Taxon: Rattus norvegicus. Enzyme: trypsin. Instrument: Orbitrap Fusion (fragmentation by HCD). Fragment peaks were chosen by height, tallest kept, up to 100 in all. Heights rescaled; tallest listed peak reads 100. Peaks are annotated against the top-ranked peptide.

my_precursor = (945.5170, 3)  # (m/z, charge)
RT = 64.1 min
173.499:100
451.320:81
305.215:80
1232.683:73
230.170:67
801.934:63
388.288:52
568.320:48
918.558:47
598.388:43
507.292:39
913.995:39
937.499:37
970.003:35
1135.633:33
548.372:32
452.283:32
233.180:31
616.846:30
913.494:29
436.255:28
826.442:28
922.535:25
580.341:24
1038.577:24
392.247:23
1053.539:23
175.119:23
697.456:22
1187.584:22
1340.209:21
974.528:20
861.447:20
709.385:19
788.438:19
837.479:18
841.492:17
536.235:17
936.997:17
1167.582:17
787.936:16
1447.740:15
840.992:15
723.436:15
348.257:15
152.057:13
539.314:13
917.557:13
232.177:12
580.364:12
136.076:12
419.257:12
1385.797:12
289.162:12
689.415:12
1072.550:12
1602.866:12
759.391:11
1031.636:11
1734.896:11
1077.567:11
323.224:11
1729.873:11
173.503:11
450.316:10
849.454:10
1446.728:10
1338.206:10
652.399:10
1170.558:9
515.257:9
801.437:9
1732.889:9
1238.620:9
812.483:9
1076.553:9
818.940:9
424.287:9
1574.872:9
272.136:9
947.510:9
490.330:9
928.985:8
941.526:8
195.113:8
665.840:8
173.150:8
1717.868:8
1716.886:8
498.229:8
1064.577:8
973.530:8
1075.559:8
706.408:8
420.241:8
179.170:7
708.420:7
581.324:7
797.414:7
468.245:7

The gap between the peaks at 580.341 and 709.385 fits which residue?
The interval measures 129.044 and matches glutamate (E), residue mass 129.043.

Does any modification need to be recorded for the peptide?
Affirmative: a TMTpro tag on the N-terminus, a TMTpro tag on K9 and a TMTpro tag on K17.

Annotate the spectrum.
mz,ion
305.22,intact tag
424.29,a1
451.32,y1
452.28,b1
536.24,internal PPPED
568.32,y7^2+
580.34,b2
598.39,y2
616.85,y8^2+
697.46,y3
706.41,internal SEGK[TMTpro]
709.39,b3
801.93,b9^2+
812.48,y4
941.53,y5
947.51,b12^2+
1038.58,y6
1135.63,y7
1170.56,b8
1232.68,y8
1574.87,a9
1602.87,b9

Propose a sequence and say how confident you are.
{"[TMTpro]-FQESTSEGK[TMTpro]PPPEDVFK[TMTpro]": "confident"}
Likely co-fragmented peptide: [TMTpro]-SFLANPEPLTPENR (2+), giving y1 175.12, y2 289.16, y4 515.26, b2 539.31, b3 652.40, b4 723.44, y7 826.44, b5 837.48